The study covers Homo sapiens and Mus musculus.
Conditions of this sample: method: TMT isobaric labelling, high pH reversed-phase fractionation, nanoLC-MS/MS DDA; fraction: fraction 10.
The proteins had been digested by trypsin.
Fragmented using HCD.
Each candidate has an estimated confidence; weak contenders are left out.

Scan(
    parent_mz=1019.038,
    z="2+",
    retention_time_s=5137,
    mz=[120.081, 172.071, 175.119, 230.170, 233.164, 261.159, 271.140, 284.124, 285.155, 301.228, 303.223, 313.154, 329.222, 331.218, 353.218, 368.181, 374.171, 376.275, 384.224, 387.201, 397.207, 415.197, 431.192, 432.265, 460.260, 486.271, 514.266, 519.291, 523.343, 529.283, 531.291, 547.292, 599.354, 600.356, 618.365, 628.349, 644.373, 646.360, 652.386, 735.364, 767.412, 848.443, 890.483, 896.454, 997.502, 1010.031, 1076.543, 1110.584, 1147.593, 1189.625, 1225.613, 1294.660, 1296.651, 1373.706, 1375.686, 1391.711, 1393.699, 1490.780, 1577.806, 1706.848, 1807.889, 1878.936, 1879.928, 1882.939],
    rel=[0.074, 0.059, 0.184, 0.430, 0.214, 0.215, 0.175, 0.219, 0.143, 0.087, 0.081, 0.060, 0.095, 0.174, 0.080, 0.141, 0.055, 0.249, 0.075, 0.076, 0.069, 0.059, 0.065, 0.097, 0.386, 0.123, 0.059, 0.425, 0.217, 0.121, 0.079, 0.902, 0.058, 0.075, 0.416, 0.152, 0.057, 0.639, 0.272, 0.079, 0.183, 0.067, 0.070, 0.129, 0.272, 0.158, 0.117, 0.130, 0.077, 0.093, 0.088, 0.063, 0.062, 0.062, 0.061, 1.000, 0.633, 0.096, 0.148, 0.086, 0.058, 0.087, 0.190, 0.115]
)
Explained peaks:
y1+	175.119
y5+	519.291
y7+	735.364
y8+	848.443
y11+	1147.593
y12+	1294.660
y13+	1391.711
y14+	1490.780
y15+	1577.806
y16+	1706.848
b1+	331.218
b2+	460.260
b3+	547.292
b4+	646.360
b6+	890.483
b8+	1076.543
b9+	1189.625
y13-H2O+	1373.706
b3-H2O+	529.283
b4-H2O+	628.349
a1+	303.223
a2+	432.265
a4+	618.365
precursor-H2O++	1010.031
int(PFE)	374.171
int(PFEG)	431.192
immonium F	120.081
whole tag	230.170
Candidates:
  [TMT6plex]-TESVPFEGLLSEGSSIR: very high
PTMs: a TMT 6/10/11-plex tag on the N-terminus
Intensity explained: 56%
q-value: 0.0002
Protein's organism: Mus musculus
Neutral mass: 2036.061 Da
Stretches of unproven order: E7-G8, S11-E12, G13-I16